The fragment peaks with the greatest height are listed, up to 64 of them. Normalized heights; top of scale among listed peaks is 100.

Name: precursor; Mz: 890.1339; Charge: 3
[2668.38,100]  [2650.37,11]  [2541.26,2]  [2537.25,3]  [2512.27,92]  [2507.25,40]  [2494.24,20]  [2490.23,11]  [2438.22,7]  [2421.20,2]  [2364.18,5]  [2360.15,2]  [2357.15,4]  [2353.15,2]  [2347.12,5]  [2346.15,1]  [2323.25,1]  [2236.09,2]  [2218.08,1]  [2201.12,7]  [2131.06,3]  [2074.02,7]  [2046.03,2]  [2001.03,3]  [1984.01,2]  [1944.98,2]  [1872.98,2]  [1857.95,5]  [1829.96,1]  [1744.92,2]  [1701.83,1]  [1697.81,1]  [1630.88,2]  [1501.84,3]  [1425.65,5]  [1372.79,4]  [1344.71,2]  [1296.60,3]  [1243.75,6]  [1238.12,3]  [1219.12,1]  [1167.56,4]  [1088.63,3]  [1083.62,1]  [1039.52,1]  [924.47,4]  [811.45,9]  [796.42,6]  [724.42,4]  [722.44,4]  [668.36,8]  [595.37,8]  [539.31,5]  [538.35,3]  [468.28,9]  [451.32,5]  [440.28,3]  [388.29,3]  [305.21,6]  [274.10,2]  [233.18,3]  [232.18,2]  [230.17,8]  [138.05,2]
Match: [TMTpro]-YAEQQNEEEK[TMTpro]SEGSK[TMTpro]
Confidence: 0.99
Modifications: a TMTpro tag on the N-terminus, a TMTpro tag on K10 and a TMTpro tag on K15
Error: -0.4 ppm
Bonds covered: 14 of 14
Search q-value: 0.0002
Source protein: ATP-dependent RNA helicase DHX29 (Dhx29, D3ZHW0)
Residues: 234-248
Species: Rattus norvegicus
What each peak is:
2668.38,p
811.45,y5
468.28,b1
668.36,b3
595.37,y3
2074.02,b12
2201.12,y14
305.21,cleaved tag
1243.75,y6
796.42,b4
1857.95,b10
539.31,b2
1425.65,b9
451.32,y1
1372.79,y7
924.47,b5
724.42,y4
1167.56,b7
1501.84,y8
440.28,a1
2001.03,y12
1296.60,b8
538.35,y2
1744.92,y10
1872.98,y11
274.10,internal-SEG
1984.01,y12-NH3
1944.98,b11
2046.03,a12
1630.88,y9
1829.96,a10
2218.08,b14

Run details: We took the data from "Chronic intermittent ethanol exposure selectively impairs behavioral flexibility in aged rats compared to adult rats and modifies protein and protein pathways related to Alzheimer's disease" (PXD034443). Species sampled: Rattus norvegicus. Sample conditions: material: hippocampus; time: young adult (8 weeks old at start); tmt mix: ethanol gavage and water gavage rats; fraction: 16. For digestion, trypsin was used. The data come from Q Exactive HF.